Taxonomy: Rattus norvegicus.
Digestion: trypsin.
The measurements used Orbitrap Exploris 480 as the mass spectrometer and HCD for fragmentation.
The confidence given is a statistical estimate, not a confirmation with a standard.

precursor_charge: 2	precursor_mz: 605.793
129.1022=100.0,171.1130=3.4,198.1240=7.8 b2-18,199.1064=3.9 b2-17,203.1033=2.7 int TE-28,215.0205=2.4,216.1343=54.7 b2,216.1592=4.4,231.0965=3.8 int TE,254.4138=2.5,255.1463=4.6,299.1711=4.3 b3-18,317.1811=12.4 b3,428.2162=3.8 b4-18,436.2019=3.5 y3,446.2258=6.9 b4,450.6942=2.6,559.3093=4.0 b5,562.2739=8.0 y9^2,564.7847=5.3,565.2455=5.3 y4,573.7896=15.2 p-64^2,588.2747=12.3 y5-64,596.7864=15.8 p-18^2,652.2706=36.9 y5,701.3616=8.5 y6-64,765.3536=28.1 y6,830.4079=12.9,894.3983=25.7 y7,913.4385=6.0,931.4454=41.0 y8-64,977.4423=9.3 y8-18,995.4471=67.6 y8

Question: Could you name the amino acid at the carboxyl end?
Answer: Residue: arginine (R).

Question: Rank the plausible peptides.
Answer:
  SKTEISEM(ox)NR	almost certain

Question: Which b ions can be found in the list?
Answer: b2, b3, b4 and b5.

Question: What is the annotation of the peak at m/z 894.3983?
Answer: The m/z 894.3983 peak is y7, meaning the last 7 residues (EISEMNR), charge 1+.